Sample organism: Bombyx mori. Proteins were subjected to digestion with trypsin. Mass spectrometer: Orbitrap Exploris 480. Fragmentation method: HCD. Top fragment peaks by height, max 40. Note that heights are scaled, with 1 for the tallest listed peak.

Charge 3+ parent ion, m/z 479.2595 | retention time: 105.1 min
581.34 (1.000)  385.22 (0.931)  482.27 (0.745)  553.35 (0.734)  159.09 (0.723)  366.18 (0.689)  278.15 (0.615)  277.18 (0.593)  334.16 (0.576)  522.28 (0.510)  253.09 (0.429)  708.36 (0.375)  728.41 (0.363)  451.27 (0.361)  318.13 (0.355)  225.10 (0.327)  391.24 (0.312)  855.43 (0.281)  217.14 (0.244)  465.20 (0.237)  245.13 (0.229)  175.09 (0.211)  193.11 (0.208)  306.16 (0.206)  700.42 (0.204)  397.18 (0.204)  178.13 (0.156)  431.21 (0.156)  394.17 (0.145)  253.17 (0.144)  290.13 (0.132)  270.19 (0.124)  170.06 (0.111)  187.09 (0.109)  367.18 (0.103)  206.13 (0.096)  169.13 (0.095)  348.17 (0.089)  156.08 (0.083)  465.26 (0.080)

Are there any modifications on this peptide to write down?
No, none to report.

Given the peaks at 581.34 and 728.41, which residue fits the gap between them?
The step is 147.07; phenylalanine (F) has residue mass 147.07 and matches it.

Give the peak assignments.
- y2 +MK, 278.15
- y3 +I, 391.24
- y4 +M, 522.28
- y5 +W, 708.36
- y6 +F, 855.43
- b2 +LR, 270.19
- b3 +D, 385.22
- b3^2, 193.11
- b4 +P, 482.27
- b5 +V, 581.34
- b6 +F, 728.41
- b2-17, 253.17
- a5, 553.35
- a6, 700.42
- int. MI-28, 217.14
- int. MI, 245.13
- int. WM-28, 290.13
- int. FW-28, 306.16
- int. WM, 318.13
- int. FW, 334.16
- int. WMI, 431.21
- int. FWM, 465.20
- W immonium, 159.09

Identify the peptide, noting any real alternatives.
LRDPVFWMIMK [99%]

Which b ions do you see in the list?
b2, b3, b4, b5 and b6.

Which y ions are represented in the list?
y2, y3, y4, y5 and y6.